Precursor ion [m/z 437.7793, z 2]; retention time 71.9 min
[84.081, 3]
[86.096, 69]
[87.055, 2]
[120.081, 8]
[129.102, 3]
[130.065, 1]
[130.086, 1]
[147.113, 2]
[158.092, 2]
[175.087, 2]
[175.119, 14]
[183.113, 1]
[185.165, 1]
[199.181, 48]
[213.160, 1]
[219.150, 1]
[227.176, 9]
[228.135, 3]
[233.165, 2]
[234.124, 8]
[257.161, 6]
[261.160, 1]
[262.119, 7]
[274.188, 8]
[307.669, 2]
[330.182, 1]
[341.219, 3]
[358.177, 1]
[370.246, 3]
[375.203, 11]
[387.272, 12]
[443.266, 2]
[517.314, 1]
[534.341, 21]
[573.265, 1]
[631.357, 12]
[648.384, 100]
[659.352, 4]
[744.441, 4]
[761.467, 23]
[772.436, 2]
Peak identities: 175.12 -> y1; 274.19 -> y2; 387.27 -> y3; 534.34 -> y4; 648.38 -> y5; 761.47 -> y6; 227.18 -> b2; 341.22 -> b3; 158.09 -> y1-NH3; 257.16 -> y2-NH3; 370.25 -> y3-NH3; 517.31 -> y4-NH3; 631.36 -> y5-NH3; 744.44 -> y6-NH3; 199.18 -> a2; 185.17 -> internal-IV-CO; 213.16 -> internal-IV; 228.14 -> internal-LN; 233.17 -> internal-FI-CO; 234.12 -> internal-NF-CO; 261.16 -> internal-FI; 262.12 -> internal-NF; 375.20 -> internal-LNF; 86.10 -> Imm-L/I; 87.06 -> Imm-N; 120.08 -> Imm-F
Best match: LLNFIVR [high]
PTMs: none | Formula: C42H71N11O9 | Intensity explained: 93% | Measured neutral mass: 873.544 Da | Order not shown by the fragments: none

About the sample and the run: Sample species: Lathyrus oleraceus. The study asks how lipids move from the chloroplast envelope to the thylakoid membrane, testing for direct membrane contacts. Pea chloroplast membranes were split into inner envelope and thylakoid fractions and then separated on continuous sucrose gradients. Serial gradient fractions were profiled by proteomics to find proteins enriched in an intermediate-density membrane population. Sample conditions: material: chloroplast membrane fraction; extract: sucrose gradient membrane fraction, in-gel tryptic digest. Peptides were generated by digestion with trypsin. Tandem mass spectra were obtained on Orbitrap Eclipse.